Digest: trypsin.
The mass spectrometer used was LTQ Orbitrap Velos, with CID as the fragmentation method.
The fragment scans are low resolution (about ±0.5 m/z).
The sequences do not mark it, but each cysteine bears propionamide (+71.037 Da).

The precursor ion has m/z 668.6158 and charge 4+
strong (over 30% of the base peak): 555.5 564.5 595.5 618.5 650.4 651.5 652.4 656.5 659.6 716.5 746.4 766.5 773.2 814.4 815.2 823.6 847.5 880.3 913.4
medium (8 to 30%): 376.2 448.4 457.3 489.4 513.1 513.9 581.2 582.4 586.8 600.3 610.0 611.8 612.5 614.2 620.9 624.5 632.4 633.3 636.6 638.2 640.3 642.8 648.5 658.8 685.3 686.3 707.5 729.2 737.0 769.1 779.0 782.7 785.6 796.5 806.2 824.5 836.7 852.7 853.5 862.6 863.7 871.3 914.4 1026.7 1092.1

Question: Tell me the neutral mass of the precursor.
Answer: Computed: 2670.434 Da. Method: (m/z − 1.00728) × 4.

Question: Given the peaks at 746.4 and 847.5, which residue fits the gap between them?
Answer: The peaks are 101.1 apart, matching threonine (T) with residue mass 101.0.

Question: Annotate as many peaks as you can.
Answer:
ion	m/z
y4	376.2
y5	489.4
y6	618.5
y7	746.4
y8	847.5
y11²⁺	595.5
y13²⁺	716.5
y14²⁺	773.2
y15²⁺	823.6
y16²⁺	880.3
b5	614.2
b7	814.4
b9²⁺	513.9
b10²⁺	564.5
b11²⁺	620.9
b12²⁺	685.3
b14²⁺	806.2
b19²⁺	1092.1
y6-H2O	600.3
b8²⁺ or a4	457.3
b8 or b16²⁺	913.4

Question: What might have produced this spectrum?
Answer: KIQDEISVITLELQDVTQELGTAK
ID confidence: 99%